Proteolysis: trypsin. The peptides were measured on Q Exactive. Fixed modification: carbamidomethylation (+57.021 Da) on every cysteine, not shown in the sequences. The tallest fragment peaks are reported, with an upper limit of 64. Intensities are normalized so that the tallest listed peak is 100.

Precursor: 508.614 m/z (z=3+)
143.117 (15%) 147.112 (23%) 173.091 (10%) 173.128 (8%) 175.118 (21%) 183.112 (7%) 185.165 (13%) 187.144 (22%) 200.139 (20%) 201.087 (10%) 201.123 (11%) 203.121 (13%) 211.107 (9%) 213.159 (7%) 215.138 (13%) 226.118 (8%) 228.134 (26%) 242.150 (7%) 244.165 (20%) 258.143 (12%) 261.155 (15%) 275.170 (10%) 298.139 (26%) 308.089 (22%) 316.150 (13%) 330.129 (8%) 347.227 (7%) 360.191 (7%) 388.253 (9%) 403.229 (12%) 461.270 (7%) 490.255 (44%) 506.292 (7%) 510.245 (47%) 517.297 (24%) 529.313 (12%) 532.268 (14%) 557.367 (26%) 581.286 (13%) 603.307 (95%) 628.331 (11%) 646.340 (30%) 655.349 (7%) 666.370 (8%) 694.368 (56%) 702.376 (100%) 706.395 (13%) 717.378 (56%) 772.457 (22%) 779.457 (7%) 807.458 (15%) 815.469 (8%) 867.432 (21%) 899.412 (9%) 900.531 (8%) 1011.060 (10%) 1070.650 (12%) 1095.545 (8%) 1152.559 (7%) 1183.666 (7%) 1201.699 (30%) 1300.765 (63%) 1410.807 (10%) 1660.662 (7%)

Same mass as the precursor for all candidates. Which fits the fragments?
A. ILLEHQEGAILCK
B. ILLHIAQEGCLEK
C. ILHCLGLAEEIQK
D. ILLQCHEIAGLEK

C: ILHCLGLAEEIQK.

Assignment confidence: confident
Assigned peaks: y1 at 147.112, y2 at 275.170, y3 at 388.253, y4 at 517.297, y5 at 646.340, y6 at 717.378, b6 at 694.368, b7 at 807.458, y2-NH3 at 258.143, y5-H2O at 628.331, a6 at 666.370, a7 at 779.457, int GLA at 242.150, int AEE at 330.129